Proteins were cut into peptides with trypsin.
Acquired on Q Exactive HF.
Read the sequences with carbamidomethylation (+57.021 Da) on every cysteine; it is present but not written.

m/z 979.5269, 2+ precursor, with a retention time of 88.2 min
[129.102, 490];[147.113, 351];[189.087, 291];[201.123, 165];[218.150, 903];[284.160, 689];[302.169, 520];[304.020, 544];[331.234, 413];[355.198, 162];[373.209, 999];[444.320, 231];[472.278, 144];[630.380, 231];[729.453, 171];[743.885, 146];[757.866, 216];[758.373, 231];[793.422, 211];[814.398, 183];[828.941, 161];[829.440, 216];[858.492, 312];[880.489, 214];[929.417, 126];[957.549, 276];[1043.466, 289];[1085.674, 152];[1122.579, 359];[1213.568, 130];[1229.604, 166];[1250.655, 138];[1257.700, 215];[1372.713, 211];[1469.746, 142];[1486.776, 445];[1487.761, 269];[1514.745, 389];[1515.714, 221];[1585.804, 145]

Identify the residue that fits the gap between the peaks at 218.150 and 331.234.
The observed gap, 113.084, agrees with the residue mass of leucine or isoleucine (L/I), 113.084.

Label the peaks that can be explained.
y1 at 147.113, y2 at 218.150, y3 at 331.234, y4 at 444.320, y6 at 630.380, y7 at 729.453, y8 at 858.492, y9 at 957.549, y10 at 1085.674, y12 at 1257.700, y13 at 1372.713, y14 at 1486.776, y14^2 at 743.885, y15^2 at 793.422, y16^2 at 828.941, b2 at 189.087, b3 at 302.169, b4 at 373.209, b5 at 472.278, b8 at 758.373, b12 at 1229.604, b15 at 1514.745, b15^2 at 757.866, b16^2 at 814.398, y1-H2O at 129.102, y2-NH3 at 201.123, y14-NH3 at 1469.746, b3-H2O at 284.160, b4-H2O at 355.198, y16^2+i at 829.440

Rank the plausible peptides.
TSIAVNDGDKVEVADIIAK (confident, 99%)

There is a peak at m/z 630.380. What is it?
Peak m/z 630.380 -> y6: the last 6 residues (ADIIAK), charge 1+.

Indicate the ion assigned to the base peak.
Peak at m/z 373.209, assigned b4: the first 4 residues (TSIA), charge 1+.